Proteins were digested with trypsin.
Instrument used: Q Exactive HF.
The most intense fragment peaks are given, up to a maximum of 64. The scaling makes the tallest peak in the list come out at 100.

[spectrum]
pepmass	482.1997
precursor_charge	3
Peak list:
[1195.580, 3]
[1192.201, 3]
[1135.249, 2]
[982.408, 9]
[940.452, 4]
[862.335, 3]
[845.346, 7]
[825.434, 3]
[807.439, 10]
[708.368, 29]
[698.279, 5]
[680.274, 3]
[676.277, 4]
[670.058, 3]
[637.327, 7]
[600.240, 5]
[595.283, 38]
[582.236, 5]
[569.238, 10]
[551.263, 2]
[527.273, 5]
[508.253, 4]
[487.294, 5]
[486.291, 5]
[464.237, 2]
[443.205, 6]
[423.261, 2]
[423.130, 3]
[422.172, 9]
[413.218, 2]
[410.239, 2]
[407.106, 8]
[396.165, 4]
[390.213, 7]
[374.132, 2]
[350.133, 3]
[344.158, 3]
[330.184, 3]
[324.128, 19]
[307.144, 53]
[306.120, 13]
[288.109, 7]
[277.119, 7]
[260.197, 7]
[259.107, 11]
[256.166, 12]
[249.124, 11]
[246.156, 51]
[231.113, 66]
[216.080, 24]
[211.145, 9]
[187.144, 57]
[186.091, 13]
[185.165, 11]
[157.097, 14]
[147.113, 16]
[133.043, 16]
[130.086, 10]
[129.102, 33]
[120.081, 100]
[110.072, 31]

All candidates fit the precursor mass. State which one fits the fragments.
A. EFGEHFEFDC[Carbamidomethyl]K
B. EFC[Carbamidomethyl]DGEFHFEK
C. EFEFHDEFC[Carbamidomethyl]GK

Final answer: A, EFGEHFEFDC[Carbamidomethyl]K.

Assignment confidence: 0.99
Fragment assignments:
imm(H): 110.072
imm(F): 120.081
y1-18: 129.102
y1-17: 130.086
imm(C(cam)): 133.043
y1: 147.113
a2: 249.124
b2-18: 259.107
b2: 277.119
internal GEH-18: 306.120
y2: 307.144
internal GEH: 324.128
y3: 422.172
internal FDC[Carbamidomethyl]: 423.130
y4: 569.238
b5-18: 582.236
b5: 600.240
y5-18: 680.274
y5: 698.279
y6: 845.346
y7: 982.408